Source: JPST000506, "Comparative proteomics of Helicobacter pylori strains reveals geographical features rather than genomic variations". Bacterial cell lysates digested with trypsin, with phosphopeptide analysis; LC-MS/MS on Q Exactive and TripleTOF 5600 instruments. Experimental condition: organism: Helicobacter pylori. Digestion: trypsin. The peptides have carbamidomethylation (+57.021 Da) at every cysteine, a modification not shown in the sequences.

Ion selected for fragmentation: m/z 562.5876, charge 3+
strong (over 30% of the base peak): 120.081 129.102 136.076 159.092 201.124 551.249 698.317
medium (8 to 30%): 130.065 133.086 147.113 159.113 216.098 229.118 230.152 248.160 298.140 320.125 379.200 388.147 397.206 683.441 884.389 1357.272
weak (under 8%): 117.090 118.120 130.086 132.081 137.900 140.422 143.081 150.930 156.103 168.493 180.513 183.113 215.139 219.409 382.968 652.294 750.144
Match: DLSVNTGDWFGDMTK
Confidence in the match: near certain, 99%
Chemical formula: C73H108N18O26S
Calculated mass: 1684.7403 Da
Share of listed intensity explained: 72%
Bonds covered: 7 of 14
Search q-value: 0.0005
Marked peaks: imm(F) at 120.08 | y1-H2O+ at 129.10 | y1-NH3+ at 130.09 | y1+ at 147.11 | imm(W) at 159.09 | a2+ at 201.12 | NT internal at 216.10 | b2+ at 229.12 | y2-H2O+ at 230.15 | y2+ at 248.16 | b3-H2O+ at 298.14 | FGD internal at 320.13 | y3+ at 379.20 | NTGD internal at 388.15 | b4-H2O+ at 397.21 | y5+ at 551.25 | y6+ at 698.32 | y7+ at 884.39